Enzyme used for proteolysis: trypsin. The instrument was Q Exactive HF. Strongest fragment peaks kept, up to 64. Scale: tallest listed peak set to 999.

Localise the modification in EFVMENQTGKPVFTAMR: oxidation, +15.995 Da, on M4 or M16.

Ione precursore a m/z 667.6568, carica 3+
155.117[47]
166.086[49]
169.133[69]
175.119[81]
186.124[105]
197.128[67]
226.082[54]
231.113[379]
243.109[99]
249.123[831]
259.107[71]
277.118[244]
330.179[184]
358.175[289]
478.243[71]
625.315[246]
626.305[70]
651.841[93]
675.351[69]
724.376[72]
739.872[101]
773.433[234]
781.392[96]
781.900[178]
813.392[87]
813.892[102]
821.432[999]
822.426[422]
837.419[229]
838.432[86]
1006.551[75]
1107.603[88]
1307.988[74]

y5 at 625.315, y13^2 at 739.872 and y7 at 821.432 can be matched with the modification on M4, but not with it on M16. Site assignment: M4 (EFVM[Oxidation]ENQTGKPVFTAMR).

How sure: 99%
Assigned peaks: internal-PV-28 = 169.133, y1 = 175.119, internal-GK = 186.124, internal-PV = 197.128, y4-17^2 = 231.113, internal-NQ = 243.109, a2 = 249.123, b2-18 = 259.107, b2 = 277.118, b3-18 = 358.175, y4 = 478.243, y5 = 625.315, y12^2 = 675.351, y6 = 724.376, y13^2 = 739.872, y14-64^2 = 781.392, y14-64^2 M+1 = 781.900, y14^2 = 813.392, y14^2 M+1 = 813.892, y7 = 821.432, y9 = 1006.551, y10 = 1107.603